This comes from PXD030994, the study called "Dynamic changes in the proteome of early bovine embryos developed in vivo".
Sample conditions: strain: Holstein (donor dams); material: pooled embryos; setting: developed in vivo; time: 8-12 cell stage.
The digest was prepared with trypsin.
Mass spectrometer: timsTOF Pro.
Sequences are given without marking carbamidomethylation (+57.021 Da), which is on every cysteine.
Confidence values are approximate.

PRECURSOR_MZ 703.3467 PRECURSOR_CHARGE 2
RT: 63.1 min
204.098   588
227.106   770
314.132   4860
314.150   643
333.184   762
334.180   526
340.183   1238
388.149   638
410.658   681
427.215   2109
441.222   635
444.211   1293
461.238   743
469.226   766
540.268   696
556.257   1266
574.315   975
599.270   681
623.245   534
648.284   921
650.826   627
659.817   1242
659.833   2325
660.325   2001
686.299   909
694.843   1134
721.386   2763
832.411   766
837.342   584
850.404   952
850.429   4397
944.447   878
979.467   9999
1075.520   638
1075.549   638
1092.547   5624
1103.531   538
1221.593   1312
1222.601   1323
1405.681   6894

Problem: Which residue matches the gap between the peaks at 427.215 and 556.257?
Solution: The separation is 129.042, consistent with glutamate (E) at residue mass 129.043.

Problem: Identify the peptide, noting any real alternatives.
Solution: SPEIEEFLQGEK (secure)

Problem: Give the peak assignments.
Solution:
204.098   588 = ?
227.106   770 = ?
314.132   4860 = b3
314.150   643 = ?
333.184   762 = ?
334.180   526 = ?
340.183   1238 = internal PEI
388.149   638 = ?
410.658   681 = ?
427.215   2109 = b4
441.222   635 = ?
444.211   1293 = y4-17
461.238   743 = y4
469.226   766 = internal PEIE
540.268   696 = ?
556.257   1266 = b5
574.315   975 = y5
599.270   681 = ?
623.245   534 = ?
648.284   921 = ?
650.826   627 = y11-18^2+
659.817   1242 = ?
659.833   2325 = y11^2+
660.325   2001 = ?
686.299   909 = ?
694.843   1134 = ?
721.386   2763 = y6
832.411   766 = y7-18
837.342   584 = ?
850.404   952 = ?
850.429   4397 = y7
944.447   878 = ?
979.467   9999 = y8
1075.520   638 = y9-17
1075.549   638 = ?
1092.547   5624 = y9
1103.531   538 = ?
1221.593   1312 = y10
1222.601   1323 = y10 iso1
1405.681   6894 = precursor

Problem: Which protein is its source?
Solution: ADAM like decysin 1 (ADAMDEC1, A0AAA9SJC3), residues 981 to 992.